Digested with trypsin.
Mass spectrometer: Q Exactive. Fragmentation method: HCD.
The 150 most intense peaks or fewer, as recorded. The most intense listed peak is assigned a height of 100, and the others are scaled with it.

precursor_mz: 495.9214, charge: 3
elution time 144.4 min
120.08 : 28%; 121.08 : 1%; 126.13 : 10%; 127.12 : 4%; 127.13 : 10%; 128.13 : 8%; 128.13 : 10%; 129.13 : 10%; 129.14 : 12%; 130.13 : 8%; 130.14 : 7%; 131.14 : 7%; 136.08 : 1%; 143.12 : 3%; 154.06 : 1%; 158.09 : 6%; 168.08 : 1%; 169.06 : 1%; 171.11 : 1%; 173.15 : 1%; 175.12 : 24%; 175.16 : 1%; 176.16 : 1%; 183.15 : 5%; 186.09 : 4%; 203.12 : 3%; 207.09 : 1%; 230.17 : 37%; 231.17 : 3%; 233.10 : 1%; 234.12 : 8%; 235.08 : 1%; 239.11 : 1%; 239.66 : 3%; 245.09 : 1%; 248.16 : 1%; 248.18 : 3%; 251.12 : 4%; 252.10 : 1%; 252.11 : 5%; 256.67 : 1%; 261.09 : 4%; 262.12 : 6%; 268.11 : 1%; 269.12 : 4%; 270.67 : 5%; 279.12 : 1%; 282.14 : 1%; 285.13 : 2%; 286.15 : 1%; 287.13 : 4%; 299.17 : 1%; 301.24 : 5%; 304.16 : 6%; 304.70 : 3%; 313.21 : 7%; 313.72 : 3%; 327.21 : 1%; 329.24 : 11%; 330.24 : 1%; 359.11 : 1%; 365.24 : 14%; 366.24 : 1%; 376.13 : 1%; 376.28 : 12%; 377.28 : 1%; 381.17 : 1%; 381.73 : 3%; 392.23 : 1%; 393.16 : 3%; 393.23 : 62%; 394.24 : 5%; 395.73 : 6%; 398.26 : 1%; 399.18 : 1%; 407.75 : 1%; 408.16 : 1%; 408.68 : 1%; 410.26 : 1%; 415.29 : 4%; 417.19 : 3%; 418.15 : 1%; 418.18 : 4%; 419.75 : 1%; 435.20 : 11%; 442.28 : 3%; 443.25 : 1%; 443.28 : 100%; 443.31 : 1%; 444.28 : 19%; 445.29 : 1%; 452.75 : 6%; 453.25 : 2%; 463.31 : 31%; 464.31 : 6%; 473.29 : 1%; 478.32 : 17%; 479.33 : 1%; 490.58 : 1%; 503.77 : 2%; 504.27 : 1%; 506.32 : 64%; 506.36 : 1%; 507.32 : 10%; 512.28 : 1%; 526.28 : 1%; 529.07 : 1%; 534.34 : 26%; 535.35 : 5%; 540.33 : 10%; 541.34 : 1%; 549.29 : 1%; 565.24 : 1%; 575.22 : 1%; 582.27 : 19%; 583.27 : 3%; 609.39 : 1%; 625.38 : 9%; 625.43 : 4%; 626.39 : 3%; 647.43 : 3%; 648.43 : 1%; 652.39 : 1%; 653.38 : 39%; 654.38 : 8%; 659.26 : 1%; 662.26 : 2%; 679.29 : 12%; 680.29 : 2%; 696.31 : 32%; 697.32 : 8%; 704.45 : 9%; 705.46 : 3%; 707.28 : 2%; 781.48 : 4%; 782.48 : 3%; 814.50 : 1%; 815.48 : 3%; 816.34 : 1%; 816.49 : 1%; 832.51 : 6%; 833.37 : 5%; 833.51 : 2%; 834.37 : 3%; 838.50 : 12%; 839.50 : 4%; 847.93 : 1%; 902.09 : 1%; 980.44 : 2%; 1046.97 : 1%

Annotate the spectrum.
175.12,y1
304.16,y2
435.20,y3
582.27,y4
696.31,y5
833.37,y6
417.19,y6^2
980.44,y7
393.23,b1
506.32,b2
653.38,b3
395.73,b4^2
452.75,b5^2
526.28,b6^2
158.09,y1-NH3
286.15,y2-H2O
287.13,y2-NH3
418.18,y3-NH3
565.24,y4-NH3
679.29,y5-NH3
816.34,y6-NH3
408.68,y6-NH3^2
365.24,a1
478.32,a2
233.10,ME-CO internal
234.12,NF-CO internal
251.12,FM-CO internal
252.11,HN internal
261.09,ME internal
262.12,NF internal
279.12,FM internal
285.13,FH internal
393.16,NFM internal
399.18,FHN internal
408.16,FME internal
120.08,Imm-F
136.08,Imm-Y
230.17,intact tag
126.13,tag reporter
127.12,tag reporter
127.13,tag reporter
128.13,tag reporter
128.13,tag reporter
129.13,tag reporter
129.14,tag reporter
130.13,tag reporter
130.14,tag reporter
131.14,tag reporter
121.08,Imm-F M+1
231.17,intact tag M+1
366.24,a1 M+1
394.24,b1 M+1
453.25,b5^2 M+1
479.33,a2 M+1
507.32,b2 M+1
583.27,y4 M+1
654.38,b3 M+1
680.29,y5-NH3 M+1
697.32,y5 M+1
834.37,y6 M+1

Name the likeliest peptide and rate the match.
[+229.1629]-YIFHNFMER, high

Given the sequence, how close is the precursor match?
Calc. m/z 495.9219, error -0.9 ppm.